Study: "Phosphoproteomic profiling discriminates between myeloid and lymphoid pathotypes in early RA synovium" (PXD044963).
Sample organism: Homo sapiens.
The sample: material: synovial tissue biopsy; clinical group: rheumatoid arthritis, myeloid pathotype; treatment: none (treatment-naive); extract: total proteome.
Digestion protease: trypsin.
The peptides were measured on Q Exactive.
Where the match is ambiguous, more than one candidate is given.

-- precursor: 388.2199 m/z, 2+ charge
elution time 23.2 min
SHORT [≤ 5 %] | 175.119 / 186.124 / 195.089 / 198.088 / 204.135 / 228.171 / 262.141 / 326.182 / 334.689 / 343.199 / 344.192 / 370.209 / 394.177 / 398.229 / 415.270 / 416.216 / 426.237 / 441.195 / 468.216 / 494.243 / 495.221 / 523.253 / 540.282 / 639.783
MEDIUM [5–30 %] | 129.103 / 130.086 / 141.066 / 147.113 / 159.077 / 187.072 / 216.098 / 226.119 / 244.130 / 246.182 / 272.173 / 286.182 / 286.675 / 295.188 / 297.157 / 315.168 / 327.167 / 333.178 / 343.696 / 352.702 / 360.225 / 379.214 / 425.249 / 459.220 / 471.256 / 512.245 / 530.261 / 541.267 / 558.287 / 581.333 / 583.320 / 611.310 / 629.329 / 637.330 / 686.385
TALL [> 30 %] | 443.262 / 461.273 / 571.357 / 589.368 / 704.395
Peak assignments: y1-H2O (129.103), y1-NH3 (130.086), y1 (147.113), a2 (159.077), b2 (187.072), internal TN-H2O (198.088), internal TN (216.098), y2-H2O (228.171), internal DK (244.130), y2 (246.182), y5-H2O(2+) (286.182), y5-NH3(2+) (286.675), y5(2+) (295.188), b3-H2O (297.157), b3 (315.168), y3-NH3 (343.199), y6-H2O(2+) (343.696), y6-NH3(2+) (344.192), y6(2+) (352.702), y3 (360.225), p-H2O(2+) (379.214), b4 (416.216), y4-H2O (443.262), internal DKTN (459.220), y4 (461.273), b5-H2O (512.245), b5 (530.261), y5-H2O (571.357), y5 (589.368), b6 (629.329), y6-H2O (686.385), y6 (704.395)
Putative peptide: ADKTNVK (high)
Modified residues: none; Theoretical neutral mass: 774.4236 Da; Precursor error: +2.2 ppm; Bond coverage: 6 of 6; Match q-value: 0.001; Protein's organism: Homo sapiens; Peptide ends: one end was not made by the enzyme